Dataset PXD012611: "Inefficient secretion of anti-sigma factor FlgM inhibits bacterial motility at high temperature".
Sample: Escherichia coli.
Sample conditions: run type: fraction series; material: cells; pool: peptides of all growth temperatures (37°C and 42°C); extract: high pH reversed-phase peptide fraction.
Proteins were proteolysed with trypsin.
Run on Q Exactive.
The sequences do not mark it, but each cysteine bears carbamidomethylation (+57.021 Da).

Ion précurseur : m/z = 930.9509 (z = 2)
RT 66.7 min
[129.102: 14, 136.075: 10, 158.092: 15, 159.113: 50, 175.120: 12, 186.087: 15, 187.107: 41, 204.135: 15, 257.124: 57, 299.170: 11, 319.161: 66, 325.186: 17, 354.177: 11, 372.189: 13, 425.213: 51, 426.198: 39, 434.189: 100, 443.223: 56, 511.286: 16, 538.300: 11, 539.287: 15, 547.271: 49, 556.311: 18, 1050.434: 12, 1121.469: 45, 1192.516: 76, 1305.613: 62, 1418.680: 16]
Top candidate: SVANAIIAACDEVLN(deam)N(deam)GK
Certainty: 99%
PTMs: deamidation on N15 and deamidation on N16
Formula: C77H129N21O30S
Calculated mass: 1859.8935 Da
Cleavages seen: 11 of 17
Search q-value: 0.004
Protein match: Aspartate ammonia-lyase (aspA, Q8XDS0)
Position in protein: 71-88
Protein's organism: Escherichia coli
Observed mass: 1859.887 Da
Order not shown by the fragments: S1-V2, A3-N4, C10-V13, G17-K18
Ion assignments: 129.102 y1-H2O, 158.092 int(AN-CO), 159.113 a2, 186.087 int(AN), 187.107 b2, 204.135 y2, 257.124 int(ANA), 299.170 int(NAI), 319.161 y3, 354.177 b4-H2O, 372.189 b4, 425.213 b5-H2O, 426.198 b5-NH3, 434.189 y4, 443.223 b5, 538.300 b6-H2O, 539.287 b6-NH3, 547.271 y5, 556.311 b6, 1050.434 y9, 1121.469 y10, 1192.516 y11, 1305.613 y12, 1418.680 y13